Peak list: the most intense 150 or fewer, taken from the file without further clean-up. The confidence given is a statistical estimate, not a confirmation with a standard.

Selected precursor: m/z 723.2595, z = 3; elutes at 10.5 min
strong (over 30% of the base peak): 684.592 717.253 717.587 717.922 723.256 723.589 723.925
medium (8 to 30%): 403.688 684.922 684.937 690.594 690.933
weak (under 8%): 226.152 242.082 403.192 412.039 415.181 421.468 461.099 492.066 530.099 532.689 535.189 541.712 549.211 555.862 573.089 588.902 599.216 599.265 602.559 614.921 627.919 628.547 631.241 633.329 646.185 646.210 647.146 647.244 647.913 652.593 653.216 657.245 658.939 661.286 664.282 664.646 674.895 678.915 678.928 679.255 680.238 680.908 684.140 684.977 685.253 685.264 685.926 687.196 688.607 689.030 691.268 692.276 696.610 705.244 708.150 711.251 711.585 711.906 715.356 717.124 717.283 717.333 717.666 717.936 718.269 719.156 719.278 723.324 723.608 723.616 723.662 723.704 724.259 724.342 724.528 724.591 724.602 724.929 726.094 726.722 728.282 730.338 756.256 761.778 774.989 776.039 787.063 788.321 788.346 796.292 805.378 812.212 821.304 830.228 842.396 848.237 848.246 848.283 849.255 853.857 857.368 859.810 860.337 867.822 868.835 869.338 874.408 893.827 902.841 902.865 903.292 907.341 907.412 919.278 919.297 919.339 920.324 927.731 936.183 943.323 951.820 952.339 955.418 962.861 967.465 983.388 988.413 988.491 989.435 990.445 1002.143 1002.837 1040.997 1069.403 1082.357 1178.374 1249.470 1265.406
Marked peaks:
y5 633.329
y7 805.378
y7++ 403.192
y10 1249.470
y13++ 761.778
y15++ 867.822
y17+++ 680.238
b5 646.185
b7 848.246
b8 919.278
y6-H2O 730.338
y7-NH3 788.346
y9-H2O 988.413
y9-NH3 989.435
b7-H2O 830.228
b8-H3PO4 821.304
b10-H3PO4 1178.374
b11-H3PO4 1265.406
parent-H3PO4+++ 690.594
parent-H2O+++ 717.253
parent+++ 723.256
parent-H3PO4+++ iso1 690.933
parent-H3PO4+++ iso2 691.268
parent-H2O+++ iso1 717.587
parent-H2O+++ iso2 717.922
parent+++ iso1 723.589
b7 iso1 849.255
y9-NH3 iso1 990.445
Proposed sequence: EHS(ph)PDSDAY(ph)NSGDDKNEK
Confidence: toss-up
Also possible: EHS(ph)PDSDAYNS(ph)GDDKNEK - long shot
Observed mass: 2166.757 Da

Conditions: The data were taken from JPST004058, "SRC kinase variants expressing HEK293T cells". This sample is of Homo sapiens origin. Recorded for this sample: strain: HEK293T; material: cell lysate; extract: TiO2 phosphopeptide enrichment; genotype: GFP only (control). Peptides were produced with trypsin as the protease.